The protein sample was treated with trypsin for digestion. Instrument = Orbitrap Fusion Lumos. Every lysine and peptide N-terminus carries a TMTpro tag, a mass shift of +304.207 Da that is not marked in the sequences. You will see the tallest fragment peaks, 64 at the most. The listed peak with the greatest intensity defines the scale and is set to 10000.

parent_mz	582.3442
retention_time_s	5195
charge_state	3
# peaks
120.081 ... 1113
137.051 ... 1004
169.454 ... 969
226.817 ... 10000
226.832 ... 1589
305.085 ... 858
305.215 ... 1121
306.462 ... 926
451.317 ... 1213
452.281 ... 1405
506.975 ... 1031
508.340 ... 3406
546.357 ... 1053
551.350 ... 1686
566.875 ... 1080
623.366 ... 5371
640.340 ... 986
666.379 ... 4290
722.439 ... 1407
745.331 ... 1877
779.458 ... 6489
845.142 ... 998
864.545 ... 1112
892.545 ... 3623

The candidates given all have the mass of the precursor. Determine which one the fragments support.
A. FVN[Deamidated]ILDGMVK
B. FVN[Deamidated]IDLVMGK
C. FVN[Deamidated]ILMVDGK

Answer: C

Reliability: almost certain, 99%
Labelled peaks: 120.08 (immonium F) | 305.22 (cleaved tag) | 451.32 (y(1)) | 452.28 (b(1)) | 508.34 (y(2)) | 551.35 (b(2)) | 623.37 (y(3)) | 666.38 (b(3)) | 722.44 (y(4)) | 779.46 (b(4)) | 864.55 (a(5)) | 892.55 (b(5))